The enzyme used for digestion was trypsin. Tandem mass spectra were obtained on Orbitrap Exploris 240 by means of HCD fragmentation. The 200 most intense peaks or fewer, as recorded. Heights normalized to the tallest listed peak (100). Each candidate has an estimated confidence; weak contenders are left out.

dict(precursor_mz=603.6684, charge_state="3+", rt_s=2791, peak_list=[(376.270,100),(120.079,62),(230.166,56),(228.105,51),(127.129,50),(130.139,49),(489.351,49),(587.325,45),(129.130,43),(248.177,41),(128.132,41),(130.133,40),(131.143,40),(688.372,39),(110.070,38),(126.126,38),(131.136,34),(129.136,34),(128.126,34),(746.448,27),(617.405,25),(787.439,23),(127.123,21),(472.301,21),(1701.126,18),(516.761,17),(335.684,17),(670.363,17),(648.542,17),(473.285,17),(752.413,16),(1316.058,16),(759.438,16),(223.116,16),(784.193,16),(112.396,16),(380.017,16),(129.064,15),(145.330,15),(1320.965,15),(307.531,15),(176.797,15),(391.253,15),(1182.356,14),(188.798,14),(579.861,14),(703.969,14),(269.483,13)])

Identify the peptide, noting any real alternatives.
NK(+229.16)DTVFEEQIK(+229.16)
Confidence: confident, 99%
Close rivals: none found

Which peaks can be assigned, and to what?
{"376.27": "y1", "120.08": "immonium F", "230.17": "whole tag", "127.13": "tag reporter", "130.14": "tag reporter", "489.35": "y2", "587.33": "b3", "129.13": "tag reporter", "128.13": "tag reporter", "130.13": "tag reporter", "131.14": "tag reporter", "688.37": "b4", "126.13": "tag reporter", "131.14": "tag reporter", "129.14": "tag reporter", "128.13": "tag reporter", "746.45": "y4", "617.41": "y3", "787.44": "b5", "127.12": "tag reporter", "472.30": "b2", "335.68": "b4-H2O²⁺", "670.36": "b4-H2O", "473.29": "internal-K(+229.16)D"}